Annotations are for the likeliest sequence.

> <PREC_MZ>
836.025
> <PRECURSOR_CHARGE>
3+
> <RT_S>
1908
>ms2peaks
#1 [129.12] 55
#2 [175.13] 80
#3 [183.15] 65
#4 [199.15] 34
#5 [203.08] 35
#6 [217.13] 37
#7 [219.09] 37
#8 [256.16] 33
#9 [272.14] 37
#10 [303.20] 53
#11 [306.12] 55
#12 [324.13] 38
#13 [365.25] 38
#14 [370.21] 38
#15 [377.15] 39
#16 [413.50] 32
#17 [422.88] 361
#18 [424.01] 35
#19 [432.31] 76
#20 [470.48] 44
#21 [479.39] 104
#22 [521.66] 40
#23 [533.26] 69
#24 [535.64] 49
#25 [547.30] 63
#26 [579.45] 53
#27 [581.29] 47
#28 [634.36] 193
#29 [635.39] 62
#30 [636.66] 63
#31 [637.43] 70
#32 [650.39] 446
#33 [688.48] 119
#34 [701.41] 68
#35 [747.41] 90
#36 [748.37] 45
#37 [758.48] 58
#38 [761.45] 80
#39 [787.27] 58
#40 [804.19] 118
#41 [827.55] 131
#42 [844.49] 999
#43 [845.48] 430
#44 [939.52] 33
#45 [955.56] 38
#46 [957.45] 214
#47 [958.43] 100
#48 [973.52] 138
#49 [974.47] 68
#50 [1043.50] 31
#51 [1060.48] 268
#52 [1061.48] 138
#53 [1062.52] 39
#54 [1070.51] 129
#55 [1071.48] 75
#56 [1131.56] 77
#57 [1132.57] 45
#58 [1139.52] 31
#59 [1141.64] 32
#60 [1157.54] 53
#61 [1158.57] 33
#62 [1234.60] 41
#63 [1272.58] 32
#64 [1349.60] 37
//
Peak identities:
ion	m/z
y(1)	175.13
b(3)++	183.15
y(2)	303.20
b(3)	365.25
y(7)++	422.88
y(3)	432.31
b(9)++	479.39
y(4)	547.30
b(11)++	579.45
b(5)	581.29
y(5)	634.36
y(5) 13C	635.39
b(6)-H2O	650.39
b(13)++	688.48
y(6)	747.41
y(6) 13C	748.37
y(7)-NH3	827.55
y(7)	844.49
y(7) 13C	845.48
b(9)-H2O	939.52
y(8)-H2O	955.56
b(9)	957.45
b(9) 13C	958.43
y(8)	973.52
y(8) 13C	974.47
y(9)-NH3	1043.50
y(9)	1060.48
y(9) 13C	1061.48
b(10)	1070.51
y(10)	1131.56
y(10) 13C	1132.57
b(11)-H2O	1139.52
b(11)	1157.54
b(11) 13C	1158.57
y(11)	1234.60
b(12)	1272.58
y(12)	1349.60
Peptide call: INHTDSSSDLSDCASEPLSDEQR (confidence 0.99)
Formula: C98H156N30O45S | Bonds covered: 16 of 22 | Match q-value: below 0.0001 | Measured neutral mass: 2505.053 Da

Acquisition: organism=Mus musculus. Recorded for this sample: strain: TX1072 female embryonic stem cell line or derived clone; material: embryonic stem cell nuclear extract; extract: anti-FLAG immunoprecipitation, on-bead digest. Proteins were digested with trypsin. Instrument: Orbitrap Fusion, HCD. Fragments were measured at unit resolution, so match them within 0.5 m/z.